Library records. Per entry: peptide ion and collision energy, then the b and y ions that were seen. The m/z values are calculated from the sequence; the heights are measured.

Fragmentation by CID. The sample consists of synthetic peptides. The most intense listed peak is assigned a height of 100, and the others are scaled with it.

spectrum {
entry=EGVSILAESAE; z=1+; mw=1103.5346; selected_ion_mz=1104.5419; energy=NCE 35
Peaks
(435.172,2) = y4
(486.256,5) = b5
(506.209,7) = y5
(599.340,17) = b6
(619.293,33) = y6
(670.377,29) = b7
(732.377,10) = y7
(799.420,55) = b8
(819.409,12) = y8
(886.452,60) = b9
(918.478,5) = y9
(957.489,100) = b10
(975.499,3) = y10
}

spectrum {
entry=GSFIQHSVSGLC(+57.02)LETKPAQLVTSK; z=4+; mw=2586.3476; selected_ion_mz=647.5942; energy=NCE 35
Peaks
(274.176,6) = y5^2
(292.129,2) = b3
(335.193,2) = y3
(379.185,1) = b7^2
(405.213,7) = b4
(422.250,4) = y8^2
(428.719,13) = b8^2
(434.261,3) = y4
(438.926,2) = y12^3
(472.235,4) = b9^2
(486.298,4) = y9^2
(492.269,23) = y13^3
(500.746,2) = b10^2
(529.964,7) = y14^3
(533.272,3) = b5
(536.822,12) = y10^2
(547.345,4) = y5
(548.971,9) = y15^3
(557.288,13) = b11^2
(577.982,43) = y16^3
(582.294,4) = b16^3
(601.343,37) = y11^2
(614.645,3) = b17^3
(637.303,8) = b12^2
(638.324,1) = b18^3
(657.885,21) = y12^2
(670.331,2) = b6
(675.404,4) = y6
(681.011,3) = b19^3
(685.702,8) = y19^3
(693.845,9) = b13^2
(718.705,4) = b20^3
(728.388,32) = y20^3
(737.900,64) = y13^2
(746.441,1) = y7
(751.728,2) = b21^3
(757.363,2) = b7
(758.367,6) = b14^2
(766.083,61) = y21^3
(785.411,2) = b22^3
(794.442,8) = y14^2
(808.891,3) = b15^2
(814.421,2) = b23^3
(815.105,90) = y22^3
(822.953,24) = y15^2
(843.493,9) = y8
(844.116,5) = y23^3
(856.431,12) = b8
(866.469,100) = y16^2
(872.938,5) = b16^2
(916.003,2) = y17^2
(943.463,4) = b9
(959.519,3) = y18^2
(1000.485,3) = b10
(1113.569,5) = b11
}

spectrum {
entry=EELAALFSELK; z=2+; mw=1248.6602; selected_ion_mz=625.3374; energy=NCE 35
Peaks
(259.092,35) = b2
(260.197,18) = y2
(312.174,2) = y5^2
(368.716,3) = y6^2
(372.177,15) = b3
(389.239,11) = y3
(404.234,1) = y7^2
(439.753,10) = y8^2
(443.214,26) = b4
(476.271,63) = y4
(496.295,12) = y9^2
(514.251,23) = b5
(560.816,76) = y10^2
(736.424,100) = y6
(774.403,19) = b7
(807.461,90) = y7
(861.435,10) = b8
(878.498,92) = y8
(990.478,7) = b9
(991.582,84) = y9
(1103.562,13) = b10
(1120.625,2) = y10
}

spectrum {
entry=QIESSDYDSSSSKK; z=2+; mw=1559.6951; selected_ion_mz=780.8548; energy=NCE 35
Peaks
(371.193,12) = b3
(458.225,6) = b4
(508.730,6) = y9^2
(536.304,12) = y5
(552.246,6) = y10^2
(595.762,25) = y11^2
(623.336,100) = y6
(660.284,50) = b6
(707.802,19) = b13^2
(716.826,44) = y13^2
(738.363,31) = y7
(901.426,69) = y8
(938.374,31) = b8
(1016.453,31) = y9
(1103.485,31) = y10
(1190.517,50) = y11
(1319.560,56) = y12
}

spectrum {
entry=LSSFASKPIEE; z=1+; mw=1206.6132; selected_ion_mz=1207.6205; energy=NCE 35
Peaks
(390.187,3) = y3
(435.224,1) = b4
(487.240,16) = y4
(506.261,16) = b5
(593.293,15) = b6
(615.335,21) = y5
(702.367,21) = y6
(721.388,69) = b7
(773.404,18) = y7
(818.441,10) = b8
(920.472,8) = y8
(931.525,35) = b9
(1007.504,15) = y9
(1060.567,100) = b10
(1094.536,5) = y10
}

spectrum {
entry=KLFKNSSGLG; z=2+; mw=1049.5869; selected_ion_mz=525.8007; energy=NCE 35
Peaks
(189.123,5) = y2
(242.186,10) = b2
(246.145,2) = y3
(333.177,2) = y4
(359.716,1) = b6^2
(389.255,21) = b3
(403.232,1) = b7^2
(405.211,3) = y8^2
(420.209,4) = y5
(431.743,1) = b8^2
(461.753,17) = y9^2
(488.285,26) = b9^2
(517.350,100) = b4
(534.252,3) = y6
(631.393,4) = b5
(662.347,16) = y7
(718.425,8) = b6
(805.457,9) = b7
(809.415,62) = y8
(862.478,10) = b8
(922.499,51) = y9
}